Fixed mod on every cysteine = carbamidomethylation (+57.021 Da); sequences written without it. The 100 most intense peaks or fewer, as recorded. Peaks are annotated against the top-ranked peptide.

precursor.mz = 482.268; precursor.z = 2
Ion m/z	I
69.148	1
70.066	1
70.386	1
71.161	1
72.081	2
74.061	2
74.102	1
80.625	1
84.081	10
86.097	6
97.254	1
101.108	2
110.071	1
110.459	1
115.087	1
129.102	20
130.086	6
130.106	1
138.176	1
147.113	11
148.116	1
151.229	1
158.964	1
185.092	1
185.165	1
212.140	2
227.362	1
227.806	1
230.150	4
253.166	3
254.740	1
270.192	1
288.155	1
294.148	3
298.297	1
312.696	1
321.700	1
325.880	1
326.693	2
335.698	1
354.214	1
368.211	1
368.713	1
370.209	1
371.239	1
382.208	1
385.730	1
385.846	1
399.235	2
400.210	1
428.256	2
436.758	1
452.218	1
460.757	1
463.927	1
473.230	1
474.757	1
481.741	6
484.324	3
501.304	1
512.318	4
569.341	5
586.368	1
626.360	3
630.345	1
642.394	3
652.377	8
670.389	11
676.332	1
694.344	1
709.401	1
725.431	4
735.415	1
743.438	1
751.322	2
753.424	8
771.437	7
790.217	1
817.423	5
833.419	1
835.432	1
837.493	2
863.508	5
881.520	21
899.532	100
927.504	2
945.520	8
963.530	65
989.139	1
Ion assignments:
74.06 → immonium T
84.08 → immonium K-NH3
86.10 → immonium L/I
101.11 → immonium K
129.10 → y1-H2O
130.09 → y1-NH3
130.11 → y1-H2O iso1
147.11 → y1
148.12 → y1 iso1
230.15 → y2-CH4SO
253.17 → b2-NH3
270.19 → b2
294.15 → y2
326.69 → b6-H2O^2
335.70 → b6^2
371.24 → a3
382.21 → b3-NH3
399.24 → b3
400.21 → b7-H2O^2
452.22 → y4
484.32 → a4
501.30 → y5-CH4SO
512.32 → b4
569.34 → b5
630.35 → y6-CH4SO
642.39 → a6
652.38 → b6-H2O
670.39 → b6
676.33 → y6-H2O
694.34 → y6
753.42 → b7-CH4SO
817.42 → b7
833.42 → y7-NH3
963.53 → precursor
Rank 1: IREIGTM(ox)K
Conf.: 99%
Modified residues: oxidation on M7
Calculated monoisotopic mass: 962.5219 Da
Explained intensity: 50%
Bonds covered: 6 of 7
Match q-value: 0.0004
Source protein: ABC efflux transporter, FtsX-domain permease protein (NVIE_028560, A0A060HPR4)
Residues: 313-320
Measured neutral mass: 962.521 Da
Order taken from the database: I1-R2

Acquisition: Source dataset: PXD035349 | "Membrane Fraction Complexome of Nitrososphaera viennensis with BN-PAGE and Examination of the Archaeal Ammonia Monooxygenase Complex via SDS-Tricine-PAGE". Organism of origin: Nitrososphaera viennensis EN76. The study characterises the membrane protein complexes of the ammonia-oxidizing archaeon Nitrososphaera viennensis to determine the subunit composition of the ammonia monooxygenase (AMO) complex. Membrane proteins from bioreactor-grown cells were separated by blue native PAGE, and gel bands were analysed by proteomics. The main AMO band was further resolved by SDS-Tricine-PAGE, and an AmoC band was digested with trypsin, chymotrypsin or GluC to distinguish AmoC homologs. Sample conditions: strain: EN76; material: membrane fraction; medium: freshwater medium with ammonium chloride and pyruvate; setting: continuous bioreactor culture; extract: n-dodecyl-beta-D-maltoside solubilised membrane proteins, gel bands. The protein sample was treated with trypsin for digestion. The mass spectrometer used for acquisition was Q Exactive HF. Fragment peaks have been charge-reduced to 1+ wherever their charge could be determined.